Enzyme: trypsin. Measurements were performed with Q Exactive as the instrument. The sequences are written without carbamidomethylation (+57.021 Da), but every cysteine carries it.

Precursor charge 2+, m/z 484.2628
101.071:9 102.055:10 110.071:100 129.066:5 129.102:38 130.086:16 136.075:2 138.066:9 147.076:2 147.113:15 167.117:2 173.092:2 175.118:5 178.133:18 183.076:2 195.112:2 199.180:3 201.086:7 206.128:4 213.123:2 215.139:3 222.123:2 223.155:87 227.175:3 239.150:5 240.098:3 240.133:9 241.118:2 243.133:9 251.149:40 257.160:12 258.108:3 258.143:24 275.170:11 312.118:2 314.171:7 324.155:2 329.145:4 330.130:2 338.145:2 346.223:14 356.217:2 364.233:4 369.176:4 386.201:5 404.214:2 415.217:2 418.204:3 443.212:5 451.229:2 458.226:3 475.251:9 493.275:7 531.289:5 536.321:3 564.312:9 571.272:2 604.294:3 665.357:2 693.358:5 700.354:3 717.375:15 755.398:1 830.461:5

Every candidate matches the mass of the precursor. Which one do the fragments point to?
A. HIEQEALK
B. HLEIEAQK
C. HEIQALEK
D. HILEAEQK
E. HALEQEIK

Final answer: D, HILEAEQK. b and y ions that find a matching peak: 4 for A, 8 for B, 2 for C, 12 for D and 3 for E.

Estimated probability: 0.99
Marked peaks: 147.113 (y1) | 275.170 (y2) | 404.214 (y3) | 475.251 (y4) | 604.294 (y5) | 717.375 (y6) | 830.461 (y7) | 251.149 (b2) | 364.233 (b3) | 493.275 (b4) | 564.312 (b5) | 693.358 (b6) | 129.102 (y1-H2O) | 130.086 (y1-NH3) | 257.160 (y2-H2O) | 258.143 (y2-NH3) | 386.201 (y3-H2O) | 458.226 (y4-NH3) | 700.354 (y6-NH3) | 346.223 (b3-H2O) | 223.155 (a2) | 536.321 (a5) | 665.357 (a6) | 173.092 (int(EA-CO)) | 183.076 (int(EA-H2O)) | 199.180 (int(IL-CO)) | 201.086 (int(EA)) | 215.139 (int(LE-CO)) | 227.175 (int(IL)) | 240.098 (int(EQ-H2O)) | 243.133 (int(LE)) | 258.108 (int(EQ)) | 312.118 (int(EAE-H2O)) | 314.171 (int(LEA)) | 329.145 (int(AEQ)) | 330.130 (int(EAE)) | 356.217 (int(ILE)) | 443.212 (int(LEAE)) | 101.071 (imm Q) | 102.055 (imm E) | 110.071 (imm H)